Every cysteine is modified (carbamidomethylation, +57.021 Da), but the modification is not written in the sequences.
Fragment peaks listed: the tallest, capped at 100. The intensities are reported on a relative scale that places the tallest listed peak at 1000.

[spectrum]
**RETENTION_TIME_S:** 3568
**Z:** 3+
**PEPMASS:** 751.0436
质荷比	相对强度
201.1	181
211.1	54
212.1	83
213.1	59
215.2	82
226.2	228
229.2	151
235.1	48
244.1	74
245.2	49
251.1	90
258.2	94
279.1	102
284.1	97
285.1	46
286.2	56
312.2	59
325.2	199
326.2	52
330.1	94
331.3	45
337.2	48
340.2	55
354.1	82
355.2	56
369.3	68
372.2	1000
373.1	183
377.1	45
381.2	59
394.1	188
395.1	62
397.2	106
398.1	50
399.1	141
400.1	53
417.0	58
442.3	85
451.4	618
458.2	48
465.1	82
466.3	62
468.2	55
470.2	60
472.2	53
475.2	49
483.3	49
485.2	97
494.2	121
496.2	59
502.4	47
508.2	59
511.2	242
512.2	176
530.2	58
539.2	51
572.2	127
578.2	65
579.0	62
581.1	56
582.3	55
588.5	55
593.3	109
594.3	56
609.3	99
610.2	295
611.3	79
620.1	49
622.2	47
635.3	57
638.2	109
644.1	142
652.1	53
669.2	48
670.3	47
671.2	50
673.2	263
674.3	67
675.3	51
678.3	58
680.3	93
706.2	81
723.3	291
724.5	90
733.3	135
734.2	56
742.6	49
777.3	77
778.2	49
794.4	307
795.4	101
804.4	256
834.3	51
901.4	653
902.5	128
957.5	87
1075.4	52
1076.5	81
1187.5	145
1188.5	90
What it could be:
1) NPLWVLAYDDYPMTSIPQK, probability 99%
Share of listed intensity explained: 51%; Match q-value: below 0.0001; Organism: Bacillus subtilis; Order not shown by the fragments: N1-P2, P17-K19
Fragment assignments:
212.1 b2
325.2 b3
354.1 y3-H2O
372.2 y3
373.1 y3 M+1
451.4 y8^2+
468.2 y4-NH3
485.2 y4
494.2 b4-NH3
511.2 b4
572.2 y5
593.3 b5-NH3
610.2 b5
611.3 b5 M+1
673.2 y6
674.3 y6 M+1
723.3 b6
794.4 b7
795.4 b7 M+1
804.4 y7
901.4 y8
902.5 y8 M+1
957.5 b8
1187.5 b10
1188.5 b10 M+1

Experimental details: Sample from Bacillus subtilis subsp. subtilis NCIB 3610 = ATCC 6051 = DSM 10. Recorded for this sample: strain: NCIB 3610; material: pellicle biofilm cells; time: 28 h. Digestion was done with trypsin. Tandem mass spectra were obtained by HCD. Expect fragment mass errors of up to 0.5 m/z.